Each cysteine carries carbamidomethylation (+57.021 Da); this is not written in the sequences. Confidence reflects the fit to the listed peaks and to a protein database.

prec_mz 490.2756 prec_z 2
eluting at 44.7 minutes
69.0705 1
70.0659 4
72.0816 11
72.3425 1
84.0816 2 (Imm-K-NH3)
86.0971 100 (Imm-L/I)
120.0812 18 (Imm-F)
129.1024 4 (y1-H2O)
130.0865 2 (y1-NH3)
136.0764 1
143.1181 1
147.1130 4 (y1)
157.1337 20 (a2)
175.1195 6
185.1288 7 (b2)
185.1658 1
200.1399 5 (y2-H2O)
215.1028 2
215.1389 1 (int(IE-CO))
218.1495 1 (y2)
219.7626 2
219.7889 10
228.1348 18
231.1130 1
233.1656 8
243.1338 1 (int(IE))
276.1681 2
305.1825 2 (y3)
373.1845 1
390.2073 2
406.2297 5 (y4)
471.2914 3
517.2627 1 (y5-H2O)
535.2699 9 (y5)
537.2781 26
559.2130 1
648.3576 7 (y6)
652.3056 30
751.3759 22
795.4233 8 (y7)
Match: ALFIETSAK (confidence 0.99)
Modifications: none; Monoisotopic mass: 978.5386 Da; Error: -2.0 ppm; Explained intensity: 56%; Cleavages seen: 7 of 8; Stretches of unproven order: A1-L2
Likely co-fragmented peptide: GGIVDFNTR, 2+, precursor 489.75. Ions: y1 175.1195, b3 228.1348, y2 276.1681, y3 390.2073, y4 537.2781, y5 652.3056, y6 751.3759

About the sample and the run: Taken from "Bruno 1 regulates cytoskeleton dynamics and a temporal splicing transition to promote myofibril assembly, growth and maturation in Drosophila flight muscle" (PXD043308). Sample: Drosophila melanogaster. Conditions of this sample: material: flight muscle. Digestion protease: trypsin. Run on Q Exactive HF, fragmented with HCD.